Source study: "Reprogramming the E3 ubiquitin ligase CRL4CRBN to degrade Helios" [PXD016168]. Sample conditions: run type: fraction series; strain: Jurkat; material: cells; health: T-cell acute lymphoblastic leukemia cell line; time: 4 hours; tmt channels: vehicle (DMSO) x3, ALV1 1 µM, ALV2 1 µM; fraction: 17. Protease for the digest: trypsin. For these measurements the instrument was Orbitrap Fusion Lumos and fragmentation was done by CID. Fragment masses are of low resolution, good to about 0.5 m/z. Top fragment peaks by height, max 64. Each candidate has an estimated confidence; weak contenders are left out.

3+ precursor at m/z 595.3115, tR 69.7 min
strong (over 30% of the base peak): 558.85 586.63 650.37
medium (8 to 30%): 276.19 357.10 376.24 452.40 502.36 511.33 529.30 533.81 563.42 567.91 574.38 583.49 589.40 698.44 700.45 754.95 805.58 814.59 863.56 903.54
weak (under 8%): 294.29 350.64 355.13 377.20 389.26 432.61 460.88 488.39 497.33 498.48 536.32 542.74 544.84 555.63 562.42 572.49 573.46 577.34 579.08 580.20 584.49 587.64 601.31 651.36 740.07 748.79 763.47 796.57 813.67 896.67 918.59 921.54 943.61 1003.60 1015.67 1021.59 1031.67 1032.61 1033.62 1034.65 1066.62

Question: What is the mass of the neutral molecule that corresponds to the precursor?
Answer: Using (m/z − 1.00728) × 3, the mass is 1782.913 Da.

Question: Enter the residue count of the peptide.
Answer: 15 amino acid residues.

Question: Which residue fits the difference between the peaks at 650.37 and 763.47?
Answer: The interval measures 113.10 and matches leucine or isoleucine (L/I), residue mass 113.08.

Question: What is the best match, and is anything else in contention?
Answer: [TMT6plex]-EGGQVYGTLGGM[Oxidation]LTR [0.99]

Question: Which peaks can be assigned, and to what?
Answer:
- y2, 276.19
- y3, 389.26
- b8-H2O++, 502.36
- b8++, 511.33
- y10-H2O++, 533.81
- y4, 536.32
- y10++, 542.74
- b9-H2O++, 558.85
- b9++, 567.91
- y11-H2O++, 583.49
- prec-H2O+++, 589.40
- b4, 601.31
- y6, 650.37
- y6 M+1, 651.36
- b12++, 698.44
- b5, 700.45
- b13++, 754.95
- y7, 763.47
- b14++, 805.58
- b6, 863.56
- y9-H2O or b7-NH3, 903.54
- y9, 921.54
- b8, 1021.59

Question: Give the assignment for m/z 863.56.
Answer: Peak at m/z 863.56, assigned b6: the first 6 residues (EGGQVY), charge 1+.

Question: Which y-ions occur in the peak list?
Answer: y2, y3, y4, y6, y7, y9 and y10.

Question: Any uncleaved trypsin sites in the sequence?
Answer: Zero missed sites.

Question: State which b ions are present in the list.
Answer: b4, b5, b6, b8, b9, b12, b13 and b14.